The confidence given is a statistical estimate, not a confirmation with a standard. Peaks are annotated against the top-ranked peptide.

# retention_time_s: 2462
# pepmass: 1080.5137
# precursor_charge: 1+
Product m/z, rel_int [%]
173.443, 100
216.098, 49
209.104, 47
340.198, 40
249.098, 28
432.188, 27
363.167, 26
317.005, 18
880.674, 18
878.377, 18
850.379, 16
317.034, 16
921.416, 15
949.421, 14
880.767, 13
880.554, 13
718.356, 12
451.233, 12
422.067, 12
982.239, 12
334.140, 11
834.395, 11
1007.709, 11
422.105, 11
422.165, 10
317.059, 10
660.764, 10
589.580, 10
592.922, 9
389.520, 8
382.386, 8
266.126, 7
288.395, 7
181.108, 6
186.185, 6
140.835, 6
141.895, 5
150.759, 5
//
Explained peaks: y3 = 340.198; y6 = 718.356; b2 = 216.098; b3 = 363.167; b7 = 878.377; b8 = 949.421; y4-NH3 = 451.233; b4-H2O = 432.188; a7 = 850.379
Rank 1: SQFSYQHAI [secure, 99%]
Molecular formula: C49H69N13O15 | Calculated mass: 1079.5036 Da | Explained intensity: 33% | Backbone bonds with an ion: 5 of 8 | Protein's organism: Homo sapiens | Observed mass: 1079.506 Da | Stretches of unproven order: S1-Q2, S4-Q6

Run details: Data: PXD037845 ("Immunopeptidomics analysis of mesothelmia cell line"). Organism: Homo sapiens. The experiment did not involve protease digestion of the sample. The mass spectrometer was Orbitrap Fusion.